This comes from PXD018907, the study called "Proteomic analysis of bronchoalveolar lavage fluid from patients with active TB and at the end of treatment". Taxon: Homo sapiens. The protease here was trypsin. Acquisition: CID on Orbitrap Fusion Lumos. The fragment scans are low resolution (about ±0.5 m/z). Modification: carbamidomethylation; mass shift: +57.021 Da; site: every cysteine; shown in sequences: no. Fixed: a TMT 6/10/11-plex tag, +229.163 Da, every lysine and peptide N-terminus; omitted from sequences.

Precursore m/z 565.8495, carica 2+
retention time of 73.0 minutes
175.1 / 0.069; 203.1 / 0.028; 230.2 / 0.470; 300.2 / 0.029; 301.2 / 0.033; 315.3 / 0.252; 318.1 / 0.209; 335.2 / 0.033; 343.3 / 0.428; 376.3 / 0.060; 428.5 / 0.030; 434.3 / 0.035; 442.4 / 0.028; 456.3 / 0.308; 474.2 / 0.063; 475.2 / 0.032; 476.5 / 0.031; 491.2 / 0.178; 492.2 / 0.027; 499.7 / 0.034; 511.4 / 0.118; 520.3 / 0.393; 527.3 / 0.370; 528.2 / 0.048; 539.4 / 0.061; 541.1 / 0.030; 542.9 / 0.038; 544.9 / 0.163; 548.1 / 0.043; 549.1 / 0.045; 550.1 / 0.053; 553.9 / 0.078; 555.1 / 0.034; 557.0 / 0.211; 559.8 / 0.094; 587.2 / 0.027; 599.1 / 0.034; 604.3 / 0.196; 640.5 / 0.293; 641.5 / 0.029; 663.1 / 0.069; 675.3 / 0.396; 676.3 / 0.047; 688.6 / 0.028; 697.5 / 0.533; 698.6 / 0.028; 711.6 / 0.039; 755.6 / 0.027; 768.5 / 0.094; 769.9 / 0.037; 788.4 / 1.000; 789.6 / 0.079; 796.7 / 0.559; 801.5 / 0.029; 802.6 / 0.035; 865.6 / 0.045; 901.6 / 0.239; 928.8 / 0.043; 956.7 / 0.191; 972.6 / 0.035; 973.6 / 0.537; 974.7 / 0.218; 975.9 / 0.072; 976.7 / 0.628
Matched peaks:
175.1,y1
335.2,y2
434.3,y3
491.2,y4
604.3,y5
675.3,y6
788.4,y7
343.3,b1
456.3,b2
527.3,b3
640.5,b4
697.5,b5
796.7,b6
956.7,b7
318.1,y2-NH3
474.2,y4-NH3
587.2,y5-NH3
315.3,a1
428.5,a2
768.5,a6
557.0,parent-H2O^2+
492.2,y4 iso1
528.2,b3 iso1
641.5,b4 iso1
676.3,y6 iso1
698.6,b5 iso1
Match: ILALGVCR (99%)
Calculated mass: 1129.6844 Da
Cleavages seen: 7 of 7
Order not shown by the fragments: none